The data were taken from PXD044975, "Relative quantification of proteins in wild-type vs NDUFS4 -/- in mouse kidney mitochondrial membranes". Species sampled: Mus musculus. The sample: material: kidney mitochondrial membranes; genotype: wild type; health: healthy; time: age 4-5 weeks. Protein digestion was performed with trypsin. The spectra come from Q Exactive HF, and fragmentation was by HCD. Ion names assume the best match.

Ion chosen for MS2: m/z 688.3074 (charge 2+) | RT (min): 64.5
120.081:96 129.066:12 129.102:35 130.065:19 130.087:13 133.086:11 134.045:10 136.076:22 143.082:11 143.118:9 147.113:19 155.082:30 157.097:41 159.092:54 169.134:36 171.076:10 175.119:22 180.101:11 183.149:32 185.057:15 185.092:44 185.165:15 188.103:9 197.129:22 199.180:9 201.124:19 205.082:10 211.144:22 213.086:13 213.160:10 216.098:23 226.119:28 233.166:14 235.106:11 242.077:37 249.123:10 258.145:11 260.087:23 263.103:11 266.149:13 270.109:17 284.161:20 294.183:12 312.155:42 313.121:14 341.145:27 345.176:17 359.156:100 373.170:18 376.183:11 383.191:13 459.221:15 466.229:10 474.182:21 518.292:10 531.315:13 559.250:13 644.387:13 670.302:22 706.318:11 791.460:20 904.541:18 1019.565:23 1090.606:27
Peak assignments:
134.05 → y1+
205.08 → y2+
359.16 → y4+
474.18 → y5+
670.30 → y7+
260.09 → b3+
373.17 → b4+
559.25 → b5+
706.32 → b6+
341.15 → y4-H2O+
185.06 → b2-H2O+
242.08 → b3-H2O+
345.18 → a4+
226.12 → PGA internal
258.15 → SGL internal
270.11 → DPG internal
312.16 → PVD internal
459.22 → FPVD internal
466.23 → PVDPG internal
120.08 → imm. F
159.09 → imm. W
Possible sequences: {"DSGLWFPVDPGAD": "probable"}
Modified residues: none | Chemical formula: C63H86N14O21 | Monoisotopic mass: 1374.6092 Da | Backbone bonds with an ion: 8 of 12 | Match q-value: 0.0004 | From protein: Probable D-lactate dehydrogenase, mitochondrial (Ldhd, Q7TNG8) | Neutral mass: 1374.600 Da | Specificity: one end was not made by the enzyme | Order not shown by the fragments: D1-G3, P7-V8, P10-G11